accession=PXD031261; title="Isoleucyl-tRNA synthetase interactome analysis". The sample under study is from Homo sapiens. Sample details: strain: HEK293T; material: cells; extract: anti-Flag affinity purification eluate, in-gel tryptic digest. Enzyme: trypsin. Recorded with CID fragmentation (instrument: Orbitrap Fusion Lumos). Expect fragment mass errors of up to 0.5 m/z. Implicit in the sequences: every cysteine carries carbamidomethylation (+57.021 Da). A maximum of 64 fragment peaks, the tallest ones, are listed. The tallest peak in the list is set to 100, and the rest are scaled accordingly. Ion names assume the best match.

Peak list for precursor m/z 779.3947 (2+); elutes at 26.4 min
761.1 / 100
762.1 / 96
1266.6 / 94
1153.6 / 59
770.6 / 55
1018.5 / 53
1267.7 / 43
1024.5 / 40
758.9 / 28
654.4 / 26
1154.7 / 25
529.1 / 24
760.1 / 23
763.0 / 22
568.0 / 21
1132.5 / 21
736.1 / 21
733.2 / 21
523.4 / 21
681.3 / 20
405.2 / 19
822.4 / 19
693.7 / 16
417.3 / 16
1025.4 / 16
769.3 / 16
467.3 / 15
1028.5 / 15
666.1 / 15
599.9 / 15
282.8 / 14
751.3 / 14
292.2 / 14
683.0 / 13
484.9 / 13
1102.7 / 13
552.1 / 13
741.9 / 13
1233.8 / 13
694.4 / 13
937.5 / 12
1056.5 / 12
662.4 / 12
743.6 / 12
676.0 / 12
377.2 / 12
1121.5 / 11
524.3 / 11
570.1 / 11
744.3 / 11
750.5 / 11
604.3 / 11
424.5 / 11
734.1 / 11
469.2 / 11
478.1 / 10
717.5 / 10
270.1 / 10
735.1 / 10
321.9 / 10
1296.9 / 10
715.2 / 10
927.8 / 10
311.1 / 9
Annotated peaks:
417.3	y3
822.4	y6
937.5	y7
1024.5	y8
1153.6	y9
1266.6	y10
292.2	b2
405.2	b3
1028.5	b8
604.3	b5-NH3
377.2	a3
770.6	precursor-H2O++
1025.4	y8 isotope
1154.7	y9 isotope
1267.7	y10 isotope
Interpretation: YKLESDYEILER
Match confidence: secure
Modifications: none
Elemental formula: C70H108N16O24
Calculated mass: 1556.7722 Da
Backbone bonds with an ion: 7 of 11
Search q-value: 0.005
From protein: Isoleucine--tRNA ligase, cytoplasmic (IARS1, P41252)
Protein positions: 267-278
Peptide ends: one end was not made by the enzyme
Residues whose order the peaks leave open: Y1-K2, Y7-E8, L10-R12